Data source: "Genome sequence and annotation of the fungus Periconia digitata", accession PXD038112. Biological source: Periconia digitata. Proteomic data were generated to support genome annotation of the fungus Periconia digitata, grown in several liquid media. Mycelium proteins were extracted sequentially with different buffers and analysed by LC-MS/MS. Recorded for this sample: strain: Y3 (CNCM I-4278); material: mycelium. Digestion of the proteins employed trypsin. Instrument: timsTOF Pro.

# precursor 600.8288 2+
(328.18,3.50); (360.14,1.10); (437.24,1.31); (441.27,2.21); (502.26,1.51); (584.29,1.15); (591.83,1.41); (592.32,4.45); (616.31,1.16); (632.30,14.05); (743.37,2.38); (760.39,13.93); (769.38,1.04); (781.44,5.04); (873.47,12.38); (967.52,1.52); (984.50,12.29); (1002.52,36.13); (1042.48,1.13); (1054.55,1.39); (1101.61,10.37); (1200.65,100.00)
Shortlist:
- VVEIKPDWSK, probability 99%
Mods: none | Theoretical neutral mass: 1199.6550 Da | Error: -10.0 ppm | Explained intensity: 92% | Bonds covered: 7 of 9 | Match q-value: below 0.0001 | Protein match: STI1 domain-containing protein (PDIGIT_LOCUS7499, A0A9W4UFL4) | Protein positions: 62-71 | Organism: Periconia digitata | Residues whose order the peaks leave open: P6-D7
Labelled peaks: 632.30 -> y5 | 760.39 -> y6 | 873.47 -> y7 | 437.24 -> y7²⁺ | 1002.52 -> y8 | 328.18 -> b3 | 441.27 -> b4 | 781.44 -> b7 | 967.52 -> b8 | 1054.55 -> b9 | 743.37 -> y6-NH3 | 984.50 -> y8-H2O | 591.83 -> prec-H2O²⁺ | 592.32 -> prec-NH3²⁺ | 1200.65 -> prec